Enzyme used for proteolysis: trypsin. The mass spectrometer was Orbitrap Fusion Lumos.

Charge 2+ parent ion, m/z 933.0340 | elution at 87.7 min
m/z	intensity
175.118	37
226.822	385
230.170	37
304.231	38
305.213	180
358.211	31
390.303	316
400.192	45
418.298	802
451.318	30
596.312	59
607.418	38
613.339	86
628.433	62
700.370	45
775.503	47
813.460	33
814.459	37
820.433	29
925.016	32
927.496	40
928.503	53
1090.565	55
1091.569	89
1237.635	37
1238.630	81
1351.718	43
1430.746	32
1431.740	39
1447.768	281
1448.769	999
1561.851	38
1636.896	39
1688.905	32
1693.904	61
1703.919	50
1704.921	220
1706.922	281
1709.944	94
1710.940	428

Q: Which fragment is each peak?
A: y(1) 175.118; y(5) 613.339; y(6) 700.370; y(7) 813.460; y(8) 927.496; y(9) 1090.565; y(10) 1237.635; y(12) 1447.768; b(1) 418.298; b(3) 628.433; b(4) 775.503; y(3)-NH3 400.192; y(5)-NH3 596.312; y(12)-NH3 1430.746; a(1) 390.303; int(PLF) 358.211; intact tag 305.213; y(12)-NH3 isotope 1431.740

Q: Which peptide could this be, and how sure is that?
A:
* (tmtpro)-LPLFYNLSPVNQR (0.99)

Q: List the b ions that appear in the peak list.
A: b1, b3 and b4.

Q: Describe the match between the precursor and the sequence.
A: The calculated m/z is 933.0339, so the error is +0.2 ppm.

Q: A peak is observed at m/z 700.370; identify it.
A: m/z 700.370 = y(6); the last 6 residues (SPVNQR), charge 1+.